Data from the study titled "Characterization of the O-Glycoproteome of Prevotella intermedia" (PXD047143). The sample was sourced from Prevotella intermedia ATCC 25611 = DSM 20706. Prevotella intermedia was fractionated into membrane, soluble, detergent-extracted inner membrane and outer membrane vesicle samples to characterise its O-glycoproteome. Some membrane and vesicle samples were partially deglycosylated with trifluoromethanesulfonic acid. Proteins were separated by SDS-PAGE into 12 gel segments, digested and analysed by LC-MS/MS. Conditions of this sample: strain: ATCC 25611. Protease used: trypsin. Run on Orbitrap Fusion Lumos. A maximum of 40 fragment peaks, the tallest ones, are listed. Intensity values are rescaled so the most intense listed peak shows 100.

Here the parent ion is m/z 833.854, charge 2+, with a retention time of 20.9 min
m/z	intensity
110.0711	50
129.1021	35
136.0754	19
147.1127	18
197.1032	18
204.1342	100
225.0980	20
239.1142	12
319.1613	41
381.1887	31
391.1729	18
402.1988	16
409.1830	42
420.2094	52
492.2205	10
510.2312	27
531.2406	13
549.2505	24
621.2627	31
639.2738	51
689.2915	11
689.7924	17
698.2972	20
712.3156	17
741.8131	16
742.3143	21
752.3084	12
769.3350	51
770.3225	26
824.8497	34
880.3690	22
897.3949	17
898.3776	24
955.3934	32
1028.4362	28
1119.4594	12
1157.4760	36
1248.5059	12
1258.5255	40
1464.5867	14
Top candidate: ATAHEAMQDYETDGK
Certainty: likely
Observed mass: 1665.693 Da
Explained peaks: 204.1342 y2+; 420.2094 y4+; 110.0711 imm. H; 409.1830 internal-AHEA; 319.1613 y3+; 1157.4760 y10+; 129.1021 y1-H2O+; 824.8497 precursor-H2O++; 955.3934 b9+; 381.1887 b4+; 510.2312 b5+; 549.2505 y5+; 136.0754 imm. Y; 147.1127 y1+; 402.1988 y4-H2O+; 531.2406 y5-H2O+; 492.2205 b5-H2O+